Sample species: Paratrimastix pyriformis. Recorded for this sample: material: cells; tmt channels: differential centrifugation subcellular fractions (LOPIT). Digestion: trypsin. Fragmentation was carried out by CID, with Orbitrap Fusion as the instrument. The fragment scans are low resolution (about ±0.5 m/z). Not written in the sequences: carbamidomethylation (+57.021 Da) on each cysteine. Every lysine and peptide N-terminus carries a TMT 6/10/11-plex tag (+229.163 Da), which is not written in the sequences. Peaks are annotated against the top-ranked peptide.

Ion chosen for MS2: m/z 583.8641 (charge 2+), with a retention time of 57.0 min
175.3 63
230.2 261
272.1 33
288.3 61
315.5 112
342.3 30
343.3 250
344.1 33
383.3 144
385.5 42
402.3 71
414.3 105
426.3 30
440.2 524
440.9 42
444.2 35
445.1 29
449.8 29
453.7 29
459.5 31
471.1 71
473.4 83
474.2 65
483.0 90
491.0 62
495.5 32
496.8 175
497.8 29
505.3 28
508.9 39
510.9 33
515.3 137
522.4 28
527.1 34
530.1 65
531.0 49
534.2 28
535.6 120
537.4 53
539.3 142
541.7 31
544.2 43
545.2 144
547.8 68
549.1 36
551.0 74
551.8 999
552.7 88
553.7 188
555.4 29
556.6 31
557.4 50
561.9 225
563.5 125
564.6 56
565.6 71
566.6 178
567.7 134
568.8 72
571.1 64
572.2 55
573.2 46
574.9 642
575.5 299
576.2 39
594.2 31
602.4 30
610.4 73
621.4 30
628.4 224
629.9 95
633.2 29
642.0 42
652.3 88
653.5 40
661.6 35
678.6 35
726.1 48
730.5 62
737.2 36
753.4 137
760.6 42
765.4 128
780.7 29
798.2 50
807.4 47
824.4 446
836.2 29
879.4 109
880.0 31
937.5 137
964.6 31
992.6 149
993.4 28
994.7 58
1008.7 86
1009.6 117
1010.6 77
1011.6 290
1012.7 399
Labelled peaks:
  288.3 y2 +IR
  402.3 y3 +N
  539.3 y4 +H
  652.3 y5 +I
  753.4 y6 +T
  824.4 y7 +A
  343.3 b1 +L
  414.3 b2 +A
  515.3 b3 +T
  628.4 b4 +I
  765.4 b5 +H
  383.3 b5²⁺
  879.4 b6 +N
  440.2 b6²⁺
  992.6 b7 +I
  496.8 b7²⁺
  807.4 y7-NH3
  610.4 b4-H2O
  964.6 a7
  574.9 precursor-H2O²⁺
  653.5 y5 iso1
  993.4 b7 iso1
Interpretation: LATIHNIR, very strong, 99%
Mods: only the fixed ones
Chemical formula: C49[13C]4H92N15[15N]O13
Calculated monoisotopic mass: 1165.7134 Da
Precursor mass error: +0.2 ppm
Backbone bonds with an ion: 7 of 7
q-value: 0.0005
Protein: Ribosome biogenesis protein BMS1 (PAPYR_7840, A0ABQ8UEF3)
Species: Paratrimastix pyriformis
Measured neutral mass: 1165.714 Da
Residues the ladder does not order: none